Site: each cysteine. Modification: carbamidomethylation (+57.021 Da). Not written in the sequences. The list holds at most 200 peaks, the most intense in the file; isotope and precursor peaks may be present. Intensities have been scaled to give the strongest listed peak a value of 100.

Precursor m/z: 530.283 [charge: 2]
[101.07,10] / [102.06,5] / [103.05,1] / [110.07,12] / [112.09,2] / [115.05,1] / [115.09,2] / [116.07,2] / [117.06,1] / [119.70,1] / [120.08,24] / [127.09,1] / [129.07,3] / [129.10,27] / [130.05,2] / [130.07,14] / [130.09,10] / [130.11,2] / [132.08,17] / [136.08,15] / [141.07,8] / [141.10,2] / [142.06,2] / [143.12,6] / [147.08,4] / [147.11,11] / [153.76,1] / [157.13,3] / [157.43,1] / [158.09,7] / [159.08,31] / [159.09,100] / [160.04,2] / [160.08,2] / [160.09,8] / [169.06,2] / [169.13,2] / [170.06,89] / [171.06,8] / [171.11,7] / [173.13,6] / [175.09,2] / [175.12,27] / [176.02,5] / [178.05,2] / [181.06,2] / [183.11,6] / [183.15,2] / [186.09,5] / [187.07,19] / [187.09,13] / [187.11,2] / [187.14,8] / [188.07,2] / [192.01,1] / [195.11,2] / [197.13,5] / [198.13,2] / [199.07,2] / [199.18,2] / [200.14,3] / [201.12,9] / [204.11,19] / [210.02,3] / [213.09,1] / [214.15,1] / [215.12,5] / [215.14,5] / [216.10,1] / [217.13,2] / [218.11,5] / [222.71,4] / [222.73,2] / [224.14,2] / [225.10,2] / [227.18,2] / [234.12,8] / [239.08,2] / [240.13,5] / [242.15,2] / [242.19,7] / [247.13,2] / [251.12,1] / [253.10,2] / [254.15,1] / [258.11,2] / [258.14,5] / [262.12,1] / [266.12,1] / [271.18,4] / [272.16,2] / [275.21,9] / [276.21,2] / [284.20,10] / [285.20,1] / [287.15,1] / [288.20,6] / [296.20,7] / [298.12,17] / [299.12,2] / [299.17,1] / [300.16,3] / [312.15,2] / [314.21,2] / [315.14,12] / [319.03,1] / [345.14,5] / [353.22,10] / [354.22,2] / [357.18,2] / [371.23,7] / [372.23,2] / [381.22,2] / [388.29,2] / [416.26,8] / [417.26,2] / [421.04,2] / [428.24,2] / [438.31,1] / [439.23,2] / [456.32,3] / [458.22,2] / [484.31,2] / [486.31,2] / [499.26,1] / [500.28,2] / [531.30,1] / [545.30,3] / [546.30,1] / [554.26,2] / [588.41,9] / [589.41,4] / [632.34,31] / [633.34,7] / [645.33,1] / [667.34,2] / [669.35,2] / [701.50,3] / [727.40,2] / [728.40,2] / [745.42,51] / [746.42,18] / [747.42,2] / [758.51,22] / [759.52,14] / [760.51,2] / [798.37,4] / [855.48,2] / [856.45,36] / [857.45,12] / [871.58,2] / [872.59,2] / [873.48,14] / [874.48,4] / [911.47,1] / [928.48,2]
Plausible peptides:
* WQLSEQLR, near certain
Mods: none
Chemical formula: C47H74N14O14
Theoretical neutral mass: 1058.5509 Da
Bonds covered: 7 of 7
Taxon: Homo sapiens
Stretches of unproven order: none
Ions assigned:
175.12	y1
288.20	y2
416.26	y3
545.30	y4
632.34	y5
745.42	y6
873.48	y7
315.14	b2
158.09	y1-17
271.18	y2-17
728.40	y6-17
856.45	y7-17
428.24	y7-18^2
298.12	b2-17
287.15	a2
345.14	int(SEQ)
458.22	int(QLSE)
101.07	imm Q
102.06	imm E
112.09	imm R-17
159.09	imm W
160.09	imm W+i
299.12	b2-17+i
417.26	y3+i
546.30	y4+i
633.34	y5+i
746.42	y6+i
747.42	y6+2i
857.45	y7-17+i
874.48	y7+i

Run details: Species sampled: Homo sapiens. Recorded for this sample: material: colon tissue; method: LC-MS/MS, Q Exactive HF. Enzyme: trypsin. The spectra were recorded with HCD fragmentation.